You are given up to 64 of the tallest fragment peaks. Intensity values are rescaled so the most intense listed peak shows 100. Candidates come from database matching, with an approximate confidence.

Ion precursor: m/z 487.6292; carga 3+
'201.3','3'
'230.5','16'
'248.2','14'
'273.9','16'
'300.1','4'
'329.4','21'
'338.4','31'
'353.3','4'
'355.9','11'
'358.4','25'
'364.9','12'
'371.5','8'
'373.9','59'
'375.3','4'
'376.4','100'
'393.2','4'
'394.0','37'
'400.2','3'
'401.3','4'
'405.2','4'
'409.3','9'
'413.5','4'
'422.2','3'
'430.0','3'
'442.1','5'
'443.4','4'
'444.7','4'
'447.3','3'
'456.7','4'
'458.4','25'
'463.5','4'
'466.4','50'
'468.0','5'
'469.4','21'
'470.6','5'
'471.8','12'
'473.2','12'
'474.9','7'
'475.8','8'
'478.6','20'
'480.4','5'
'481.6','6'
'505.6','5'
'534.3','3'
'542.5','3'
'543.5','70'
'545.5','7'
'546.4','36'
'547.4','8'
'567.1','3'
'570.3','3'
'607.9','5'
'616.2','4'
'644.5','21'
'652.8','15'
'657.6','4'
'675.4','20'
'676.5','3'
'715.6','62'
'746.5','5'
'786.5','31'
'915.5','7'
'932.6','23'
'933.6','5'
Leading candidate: [TMT6plex]-TVDVAAEK[Acetyl]K[TMT6plex]
Match confidence: 0.99
Mass error: +0.4 ppm; Explained intensity: 60%; Source protein: SAP domain-containing ribonucleoprotein (SARNP, P82979); Position in protein: 81-89
Peak assignments: 376.4 is y1, 546.4 is y2, 675.4 is y3, 338.4 is y3 2+, 746.5 is y4, 373.9 is y4 2+, 409.3 is y5 2+, 545.5 is b3, 644.5 is b4, 715.6 is b5, 358.4 is b5 2+, 786.5 is b6, 394.0 is b6 2+, 915.5 is b7, 458.4 is b7 2+, 543.5 is b8 2+, 364.9 is y4-H2O 2+, 547.4 is y2 13C, 676.5 is y3 13C

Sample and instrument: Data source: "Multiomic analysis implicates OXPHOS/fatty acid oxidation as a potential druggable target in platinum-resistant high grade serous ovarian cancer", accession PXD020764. Sample origin: Homo sapiens. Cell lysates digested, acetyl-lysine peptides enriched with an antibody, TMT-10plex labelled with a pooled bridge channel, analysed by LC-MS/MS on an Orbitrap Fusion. Sample conditions: material: cells; health: high grade serous ovarian cancer; extract: acetyl-lysine peptide enrichment (acetylome); multiplexed conditions: cell line pairs (platinum-sensitive and resistant), carboplatin 8 h, 24 h or vehicle, plus bridge channel. Proteolysis was carried out with trypsin. Run on Orbitrap Fusion, fragmented with CID. MS2 resolution: low (0.5 m/z tolerance).